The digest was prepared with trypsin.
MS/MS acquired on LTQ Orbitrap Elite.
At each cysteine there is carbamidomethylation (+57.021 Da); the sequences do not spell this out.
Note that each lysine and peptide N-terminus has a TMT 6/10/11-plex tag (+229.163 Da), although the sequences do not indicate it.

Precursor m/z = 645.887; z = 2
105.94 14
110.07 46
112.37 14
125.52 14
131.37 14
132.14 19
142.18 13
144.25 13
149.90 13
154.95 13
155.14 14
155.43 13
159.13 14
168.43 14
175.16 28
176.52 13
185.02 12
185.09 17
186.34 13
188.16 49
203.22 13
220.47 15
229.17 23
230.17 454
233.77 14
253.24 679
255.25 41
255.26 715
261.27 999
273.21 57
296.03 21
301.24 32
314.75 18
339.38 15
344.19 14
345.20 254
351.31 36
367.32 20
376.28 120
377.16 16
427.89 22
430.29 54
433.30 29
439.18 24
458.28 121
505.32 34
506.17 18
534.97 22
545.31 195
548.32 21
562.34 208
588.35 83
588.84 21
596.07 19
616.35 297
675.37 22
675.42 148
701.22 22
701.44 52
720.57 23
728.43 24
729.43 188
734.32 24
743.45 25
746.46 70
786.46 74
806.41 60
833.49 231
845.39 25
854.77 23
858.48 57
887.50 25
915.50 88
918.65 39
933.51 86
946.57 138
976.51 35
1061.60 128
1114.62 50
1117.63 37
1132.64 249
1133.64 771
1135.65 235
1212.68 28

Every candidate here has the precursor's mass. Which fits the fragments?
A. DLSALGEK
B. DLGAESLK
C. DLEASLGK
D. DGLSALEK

A, i.e. DLSALGEK. Matched b and y ions: 14 for A, 6 for B, 8 for C and 6 for D.

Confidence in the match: 99%
Marked peaks: y1 at 376.28 | y2 at 505.32 | y3 at 562.34 | y4 at 675.42 | y5 at 746.46 | y6 at 833.49 | y7 at 946.57 | b1 at 345.20 | b2 at 458.28 | b3 at 545.31 | b4 at 616.35 | b5 at 729.43 | b6 at 786.46 | b7 at 915.50 | a2 at 430.29 | a4 at 588.35 | a5 at 701.44 | a7 at 887.50 | cleaved tag at 230.17